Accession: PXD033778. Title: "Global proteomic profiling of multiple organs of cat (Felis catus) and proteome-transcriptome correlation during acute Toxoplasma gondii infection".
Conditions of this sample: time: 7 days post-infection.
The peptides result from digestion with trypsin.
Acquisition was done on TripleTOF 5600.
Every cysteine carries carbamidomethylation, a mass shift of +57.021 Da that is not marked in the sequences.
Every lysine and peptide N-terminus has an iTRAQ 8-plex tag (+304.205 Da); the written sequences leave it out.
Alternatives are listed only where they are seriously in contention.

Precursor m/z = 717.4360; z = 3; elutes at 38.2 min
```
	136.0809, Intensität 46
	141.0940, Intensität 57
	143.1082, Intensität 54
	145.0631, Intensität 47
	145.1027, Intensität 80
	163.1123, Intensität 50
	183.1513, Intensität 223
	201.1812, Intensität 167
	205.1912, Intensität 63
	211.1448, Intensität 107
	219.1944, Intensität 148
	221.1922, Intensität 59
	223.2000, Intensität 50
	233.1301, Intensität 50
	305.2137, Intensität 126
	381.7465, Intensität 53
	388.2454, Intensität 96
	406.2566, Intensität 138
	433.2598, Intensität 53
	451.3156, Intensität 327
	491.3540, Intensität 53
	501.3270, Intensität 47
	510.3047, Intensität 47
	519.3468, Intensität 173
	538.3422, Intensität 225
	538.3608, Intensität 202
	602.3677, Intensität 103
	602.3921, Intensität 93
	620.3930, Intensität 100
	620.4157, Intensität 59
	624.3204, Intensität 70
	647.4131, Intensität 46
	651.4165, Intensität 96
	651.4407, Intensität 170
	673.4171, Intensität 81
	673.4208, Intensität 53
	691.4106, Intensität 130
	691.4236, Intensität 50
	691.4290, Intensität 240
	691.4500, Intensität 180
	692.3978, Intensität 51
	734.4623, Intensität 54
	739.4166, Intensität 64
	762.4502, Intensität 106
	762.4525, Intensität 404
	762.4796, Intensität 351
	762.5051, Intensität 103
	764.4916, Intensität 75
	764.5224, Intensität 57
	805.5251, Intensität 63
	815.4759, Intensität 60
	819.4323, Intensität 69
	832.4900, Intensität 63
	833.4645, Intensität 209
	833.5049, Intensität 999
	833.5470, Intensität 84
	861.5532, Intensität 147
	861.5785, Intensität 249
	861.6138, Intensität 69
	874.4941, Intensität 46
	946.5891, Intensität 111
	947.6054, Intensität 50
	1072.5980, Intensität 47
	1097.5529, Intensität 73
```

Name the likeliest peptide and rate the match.
TLTAAAISGAQPLLSK
Conf.: 99%

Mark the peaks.
PL-28 internal = 183.1513; PL internal = 211.1448; intact tag = 305.2137; b1 = 406.2566; y1 = 451.3156; a2 = 491.3540; b2-18 = 501.3270; b2 = 519.3468; y2 = 538.3422; b3-18 = 602.3921; b3 = 620.3930; y3 = 651.4407; b4-18 = 673.4171; b4 = 691.4290; b5 = 762.4796; y4 = 764.5224; b6 = 833.5049; y5 = 861.5785; b7 = 946.5891

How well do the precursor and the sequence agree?
The calculated value is m/z 717.4383, and the resulting error is -3.3 ppm.

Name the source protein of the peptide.
Perilipin (PLIN3, A0ABI8AS21), residues 75 to 90.

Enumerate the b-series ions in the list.
b1, b2, b3, b4, b5, b6 and b7.